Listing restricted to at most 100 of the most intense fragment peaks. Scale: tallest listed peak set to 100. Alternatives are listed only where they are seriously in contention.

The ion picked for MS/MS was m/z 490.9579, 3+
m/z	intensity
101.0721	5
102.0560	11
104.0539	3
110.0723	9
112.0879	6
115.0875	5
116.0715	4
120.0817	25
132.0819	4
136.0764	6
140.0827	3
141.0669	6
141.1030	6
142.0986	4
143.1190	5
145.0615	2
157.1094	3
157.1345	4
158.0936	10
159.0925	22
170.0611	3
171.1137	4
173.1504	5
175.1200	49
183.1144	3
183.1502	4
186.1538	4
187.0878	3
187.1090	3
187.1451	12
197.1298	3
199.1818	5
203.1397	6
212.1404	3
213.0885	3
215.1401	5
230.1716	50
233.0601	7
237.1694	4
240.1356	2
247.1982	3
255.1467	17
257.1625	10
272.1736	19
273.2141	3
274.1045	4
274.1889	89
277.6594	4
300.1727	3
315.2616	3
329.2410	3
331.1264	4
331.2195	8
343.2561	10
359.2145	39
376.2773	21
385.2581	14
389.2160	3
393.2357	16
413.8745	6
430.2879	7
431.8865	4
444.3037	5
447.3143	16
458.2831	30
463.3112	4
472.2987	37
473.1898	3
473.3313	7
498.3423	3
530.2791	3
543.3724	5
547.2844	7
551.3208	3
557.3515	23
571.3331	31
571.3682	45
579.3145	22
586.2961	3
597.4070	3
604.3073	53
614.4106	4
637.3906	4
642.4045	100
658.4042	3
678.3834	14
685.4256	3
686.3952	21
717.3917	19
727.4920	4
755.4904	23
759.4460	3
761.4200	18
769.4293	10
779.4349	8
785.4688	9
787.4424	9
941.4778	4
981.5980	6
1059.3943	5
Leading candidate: (+229.16)-EVVETIWLPR (prob. 0.90)
Modified residues: a TMT 6/10/11-plex tag on the N-terminus | Elemental formula: C66[13C]4H112N15[15N]O18 | Theoretical neutral mass: 1469.8445 Da | Mass error: +5.0 ppm | Backbone bonds with an ion: 9 of 9 | Source protein: Deacetylase, histone deacetylase family (H16_A0809, Q0KDG5) | Protein positions: 219-228 | Precursor neutral mass: 1469.852 Da | Stretches of unproven order: none
Peak labels: 102.0560 is imm. E, 112.0879 is imm. R-NH3, 157.1094 is y1-H2O, 158.0936 is y1-NH3, 159.0925 is imm. W, 175.1200 is y1, 230.1716 is cleaved tag, 255.1467 is y2-NH3, 272.1736 is y2, 277.6594 is y4-NH3++, 331.2195 is a1, 359.2145 is b1, 385.2581 is y3, 393.2357 is y6++, 430.2879 is a2, 458.2831 is b2, 557.3515 is b3, 571.3331 is y4, 658.4042 is a4, 686.3952 is b4, 759.4460 is a5, 769.4293 is b5-H2O, 785.4688 is y6, 787.4424 is b5

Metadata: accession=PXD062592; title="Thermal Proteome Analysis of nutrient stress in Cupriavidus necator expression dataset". Source organism: Cupriavidus necator H16. Sample details: strain: H16; material: cells. The peptides result from digestion with trypsin. For these measurements the instrument was Q Exactive. Note that fragments of known charge are reported as if singly charged.